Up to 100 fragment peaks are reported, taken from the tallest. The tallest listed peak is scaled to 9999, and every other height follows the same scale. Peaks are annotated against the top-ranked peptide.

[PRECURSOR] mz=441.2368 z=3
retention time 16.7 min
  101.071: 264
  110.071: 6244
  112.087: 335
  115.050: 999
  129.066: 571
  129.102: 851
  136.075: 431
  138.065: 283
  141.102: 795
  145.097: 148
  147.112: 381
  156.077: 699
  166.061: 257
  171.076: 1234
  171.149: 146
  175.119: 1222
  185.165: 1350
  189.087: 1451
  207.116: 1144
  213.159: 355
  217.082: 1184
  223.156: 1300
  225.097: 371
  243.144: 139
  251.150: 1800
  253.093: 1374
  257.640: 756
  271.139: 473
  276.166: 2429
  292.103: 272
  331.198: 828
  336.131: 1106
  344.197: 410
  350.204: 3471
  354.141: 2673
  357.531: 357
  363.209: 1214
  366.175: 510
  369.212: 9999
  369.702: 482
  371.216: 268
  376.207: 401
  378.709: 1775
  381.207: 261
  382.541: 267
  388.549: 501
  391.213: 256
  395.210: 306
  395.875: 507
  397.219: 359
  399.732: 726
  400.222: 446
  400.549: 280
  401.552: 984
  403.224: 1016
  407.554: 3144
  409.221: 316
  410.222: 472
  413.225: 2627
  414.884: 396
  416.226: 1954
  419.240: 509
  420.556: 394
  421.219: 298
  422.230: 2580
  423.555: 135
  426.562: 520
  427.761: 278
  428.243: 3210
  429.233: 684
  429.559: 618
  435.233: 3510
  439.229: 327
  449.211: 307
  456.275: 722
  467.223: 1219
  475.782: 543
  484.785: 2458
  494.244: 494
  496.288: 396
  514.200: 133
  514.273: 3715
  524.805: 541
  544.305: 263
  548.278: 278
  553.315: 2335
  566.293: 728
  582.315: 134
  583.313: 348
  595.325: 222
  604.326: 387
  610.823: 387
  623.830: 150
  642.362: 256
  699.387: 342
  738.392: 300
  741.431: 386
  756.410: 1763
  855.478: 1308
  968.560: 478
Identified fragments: [(175.12, "y1 +R"), (276.17, "y2 +T"), (413.23, "y3 +H"), (207.12, "y3²⁺"), (514.27, "y4 +T"), (257.64, "y4²⁺"), (756.41, "y5 +K(+114.04)"), (378.71, "y5²⁺"), (855.48, "y6 +V"), (428.24, "y6²⁺"), (968.56, "y7 +L"), (484.79, "y7²⁺"), (553.32, "y8²⁺ +H"), (369.21, "y8³⁺"), (610.82, "y9²⁺ +D"), (407.55, "y9³⁺"), (217.08, "b2 +TD"), (354.14, "b3 +H"), (467.22, "b4 +L"), (566.29, "b5 +V"), (369.70, "y5-H2O²⁺"), (419.24, "y6-H2O²⁺"), (475.78, "y7-H2O²⁺"), (544.31, "y8-H2O²⁺"), (336.13, "b3-H2O"), (449.21, "b4-H2O"), (548.28, "b5-H2O"), (189.09, "a2"), (439.23, "a4"), (435.23, "precursor-H2O³⁺"), (185.17, "internal-LV-CO"), (213.16, "internal-LV"), (223.16, "internal-HL-CO"), (225.10, "internal-DH-CO"), (251.15, "internal-HL"), (253.09, "internal-DH"), (366.18, "internal-DHL"), (110.07, "imm(H)"), (112.09, "imm(R-NH3)")]
Leading candidate: TDHLVK(+114.04)THTR
P(correct): 99%
Modifications: a diglycine remnant of ubiquitin on K6
Theoretical neutral mass: 1320.6898 Da
Error: -1.0 ppm
Intensity explained: 66%
Bonds covered: 9 of 9
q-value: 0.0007
Observed mass: 1320.689 Da
Termini: one end was not made by the enzyme

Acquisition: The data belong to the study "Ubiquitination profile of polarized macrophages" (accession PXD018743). Source species: Mus musculus. Urea lysis, DTT reduction, iodoacetamide alkylation, trypsin digestion, C18 desalting, K-ε-GG antibody enrichment (PTMScan); nanoLC on 30 cm C18 column, Q Exactive Plus data-dependent top 10, positive mode. Sample details: material: macrophages; treatment: interleukin-4; extract: K-ε-GG ubiquitin remnant peptide enrichment. Protein cleavage by trypsin. Tandem mass spectra were obtained by HCD.